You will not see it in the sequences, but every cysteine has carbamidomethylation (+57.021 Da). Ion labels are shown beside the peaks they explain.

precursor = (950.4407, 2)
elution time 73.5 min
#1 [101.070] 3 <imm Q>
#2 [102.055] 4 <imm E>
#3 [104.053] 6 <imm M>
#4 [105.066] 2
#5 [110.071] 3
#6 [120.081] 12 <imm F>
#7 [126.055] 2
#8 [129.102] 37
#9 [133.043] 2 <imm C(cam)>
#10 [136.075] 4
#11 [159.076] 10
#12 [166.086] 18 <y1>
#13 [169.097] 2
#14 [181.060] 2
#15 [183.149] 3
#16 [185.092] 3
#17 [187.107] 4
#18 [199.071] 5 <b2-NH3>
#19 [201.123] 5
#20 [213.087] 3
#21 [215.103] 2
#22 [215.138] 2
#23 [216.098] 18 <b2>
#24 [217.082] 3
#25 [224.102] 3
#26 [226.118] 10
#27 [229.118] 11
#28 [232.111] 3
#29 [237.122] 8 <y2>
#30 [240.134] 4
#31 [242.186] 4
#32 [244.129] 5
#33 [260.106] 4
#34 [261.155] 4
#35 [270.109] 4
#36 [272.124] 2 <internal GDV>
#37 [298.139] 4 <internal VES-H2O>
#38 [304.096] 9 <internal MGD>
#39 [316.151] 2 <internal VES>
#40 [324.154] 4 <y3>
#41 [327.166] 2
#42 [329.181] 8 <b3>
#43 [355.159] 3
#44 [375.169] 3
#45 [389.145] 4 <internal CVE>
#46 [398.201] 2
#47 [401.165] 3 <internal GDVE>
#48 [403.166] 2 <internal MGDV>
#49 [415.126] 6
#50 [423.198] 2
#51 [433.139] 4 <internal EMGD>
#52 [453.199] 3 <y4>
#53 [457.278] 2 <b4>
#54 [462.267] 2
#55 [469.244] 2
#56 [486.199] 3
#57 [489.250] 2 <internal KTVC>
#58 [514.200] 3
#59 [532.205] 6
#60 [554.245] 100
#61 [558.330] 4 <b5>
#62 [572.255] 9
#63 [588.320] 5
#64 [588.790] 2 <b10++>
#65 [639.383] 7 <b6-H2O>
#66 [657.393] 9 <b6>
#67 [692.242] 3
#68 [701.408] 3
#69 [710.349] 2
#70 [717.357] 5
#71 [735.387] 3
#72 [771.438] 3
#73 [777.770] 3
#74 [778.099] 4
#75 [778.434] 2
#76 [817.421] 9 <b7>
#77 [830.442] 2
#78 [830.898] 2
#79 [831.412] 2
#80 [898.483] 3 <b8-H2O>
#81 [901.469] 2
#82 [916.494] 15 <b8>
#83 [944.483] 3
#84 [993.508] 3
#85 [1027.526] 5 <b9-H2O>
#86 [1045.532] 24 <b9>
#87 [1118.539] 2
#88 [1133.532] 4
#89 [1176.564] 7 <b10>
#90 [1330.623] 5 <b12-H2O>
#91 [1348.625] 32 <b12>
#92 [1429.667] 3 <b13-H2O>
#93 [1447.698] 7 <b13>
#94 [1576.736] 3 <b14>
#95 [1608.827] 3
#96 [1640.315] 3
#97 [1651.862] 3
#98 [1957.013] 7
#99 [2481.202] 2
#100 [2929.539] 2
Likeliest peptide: SQLKTVCVEMGDVESAF
Posterior probability: 99%
Molecular formula: C80H130N20O29S2
Mass error: -4.5 ppm
Share of listed intensity explained: 42%
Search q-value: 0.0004
Order not fixed by the main ion series: S1-Q2, G11-D12

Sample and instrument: The biological material was derived from Mus musculus. Peptidomics of mouse enteroendocrine cells (FACS-purified NeuroD1/YFP-positive cells), gastrointestinal tissue and primary intestinal culture supernatants to identify novel gut-derived peptides. Designs include regional comparison along the gut, basal versus forskolin/IBMX/glucose-stimulated secretion, and lean versus high fat diet-fed mice. Selected candidate peptides were then tested in vivo for effects on glucose tolerance. Protease: none. The mass spectrometer was Q Exactive.